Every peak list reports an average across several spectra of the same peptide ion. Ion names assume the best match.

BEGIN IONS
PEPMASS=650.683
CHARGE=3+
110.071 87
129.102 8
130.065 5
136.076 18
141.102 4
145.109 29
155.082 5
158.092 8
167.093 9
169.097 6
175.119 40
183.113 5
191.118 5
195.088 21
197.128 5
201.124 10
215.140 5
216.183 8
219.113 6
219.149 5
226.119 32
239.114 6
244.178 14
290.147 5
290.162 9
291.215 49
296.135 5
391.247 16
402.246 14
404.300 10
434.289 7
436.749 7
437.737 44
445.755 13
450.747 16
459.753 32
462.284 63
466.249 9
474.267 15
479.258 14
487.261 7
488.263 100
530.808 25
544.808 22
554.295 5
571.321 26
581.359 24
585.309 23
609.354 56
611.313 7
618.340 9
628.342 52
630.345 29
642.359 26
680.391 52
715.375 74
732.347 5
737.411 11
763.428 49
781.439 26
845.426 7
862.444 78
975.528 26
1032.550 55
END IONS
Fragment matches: 175.119 y1 +R; 290.147 y2 +D; 474.267 y4 +AI; 571.321 y5 +P; 628.342 y6 +G; 715.375 y7 +S; 862.444 y8 +F; 1032.550 y10 +GL; 585.309 y11++ +H; 244.178 b1 +[iTRAQ4plex]-V; 391.247 b2 +F; 462.284 b3 +A; 609.354 b4 +F; 680.391 b5 +A; 781.439 b6 +T; 459.753 b7++ +H; 975.528 b8 +G; 488.263 b8++; 544.808 b9++ +L; 618.340 b10++ +F; 158.092 y1-NH3; 554.295 y5-NH3; 611.313 y6-NH3; 763.428 b6-H2O; 450.747 b7-H2O++; 479.258 b8-H2O++; 216.183 a1; 434.289 a3; 581.359 a4; 141.102 internal PA-CO; 155.082 internal GP; 167.093 internal HG-CO; 169.097 internal PA; 191.118 internal FA-CO; 195.088 internal HG; 219.113 internal FA; 226.119 internal GPA; 239.114 internal TH; 296.135 internal THG; 110.071 immonium H; 145.109 tag ion
Proposed peptide: [iTRAQ4plex]-VFAFATHGLFSGPAIDR (firm)
Formula: C89[13C]3H136N23[15N]O23; Bonds covered: 15 of 16; Stretches of unproven order: A14-I15

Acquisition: Species: Plasmodium falciparum. Fragmentation was carried out by HCD.